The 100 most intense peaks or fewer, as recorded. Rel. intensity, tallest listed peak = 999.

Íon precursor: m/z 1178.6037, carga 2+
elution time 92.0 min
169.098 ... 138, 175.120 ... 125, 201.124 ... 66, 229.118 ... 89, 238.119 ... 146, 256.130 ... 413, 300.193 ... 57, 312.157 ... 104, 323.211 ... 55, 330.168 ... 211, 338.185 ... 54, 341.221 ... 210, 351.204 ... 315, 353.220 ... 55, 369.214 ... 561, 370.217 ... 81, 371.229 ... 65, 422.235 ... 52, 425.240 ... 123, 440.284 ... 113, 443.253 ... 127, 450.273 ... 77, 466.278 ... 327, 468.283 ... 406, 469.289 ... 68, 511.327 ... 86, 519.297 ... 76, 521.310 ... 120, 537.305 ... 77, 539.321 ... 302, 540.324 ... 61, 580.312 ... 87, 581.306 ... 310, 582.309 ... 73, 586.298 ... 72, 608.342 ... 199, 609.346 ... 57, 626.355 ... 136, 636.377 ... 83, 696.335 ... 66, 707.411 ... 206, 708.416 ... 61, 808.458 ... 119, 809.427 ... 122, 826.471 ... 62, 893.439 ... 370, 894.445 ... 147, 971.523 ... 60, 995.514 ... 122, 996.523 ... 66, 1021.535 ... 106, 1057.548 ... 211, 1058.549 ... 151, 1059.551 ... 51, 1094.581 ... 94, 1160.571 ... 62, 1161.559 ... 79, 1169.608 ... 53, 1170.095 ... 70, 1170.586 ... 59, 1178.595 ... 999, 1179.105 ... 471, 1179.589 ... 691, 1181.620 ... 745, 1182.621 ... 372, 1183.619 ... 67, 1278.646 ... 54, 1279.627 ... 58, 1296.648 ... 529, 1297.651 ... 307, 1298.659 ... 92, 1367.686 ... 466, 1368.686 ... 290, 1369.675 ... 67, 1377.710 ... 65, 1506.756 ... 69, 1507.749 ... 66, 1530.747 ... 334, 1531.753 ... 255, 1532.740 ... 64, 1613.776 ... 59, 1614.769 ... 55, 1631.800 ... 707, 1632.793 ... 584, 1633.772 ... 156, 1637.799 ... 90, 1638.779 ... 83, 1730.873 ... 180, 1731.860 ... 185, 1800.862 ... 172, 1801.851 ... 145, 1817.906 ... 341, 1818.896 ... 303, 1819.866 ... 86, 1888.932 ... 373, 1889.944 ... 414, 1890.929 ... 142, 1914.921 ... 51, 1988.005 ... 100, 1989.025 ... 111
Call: VETIIYMEDQLKPTDTQGFK (strong, 90%)
Calculated mass: 2355.1668 Da
Precursor error: +11.0 ppm
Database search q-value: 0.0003
Stretches of unproven order: V1-E2, D9-L11, P13-D15, T16-Q17, G18-K20
Explained peaks:
m/z 1178.595: parent++
m/z 1179.105: parent++ isotope
m/z 893.439: y8+
m/z 351.204: y3+
m/z 330.168: b3+
m/z 1800.862: y15+
m/z 894.445: y8+ isotope
m/z 1801.851: y15+ isotope
m/z 443.253: b4+
m/z 425.240: b4-H2O+
m/z 1989.025: b17-H2O+ isotope
m/z 1021.535: y9+
m/z 312.157: b3-H2O+
m/z 1988.005: b17-H2O+
m/z 1637.799: y14+
m/z 229.118: b2+
m/z 580.312: y5+
m/z 1170.095: parent-NH3++
m/z 1506.756: y13+
m/z 201.124: a2+
m/z 1507.749: y13+ isotope
m/z 1377.710: y12+
m/z 1170.586: parent-NH3++ isotope
m/z 1169.608: parent-H2O++

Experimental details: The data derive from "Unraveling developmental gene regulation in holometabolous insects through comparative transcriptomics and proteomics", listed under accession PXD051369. The material is from Bombyx mori. Recorded for this sample: material: whole animal; time: pupa, day 3 post-pupation; stage: pupa. Proteolytic enzyme: trypsin. Precursors were fragmented using HCD; instrument: Orbitrap Exploris 480.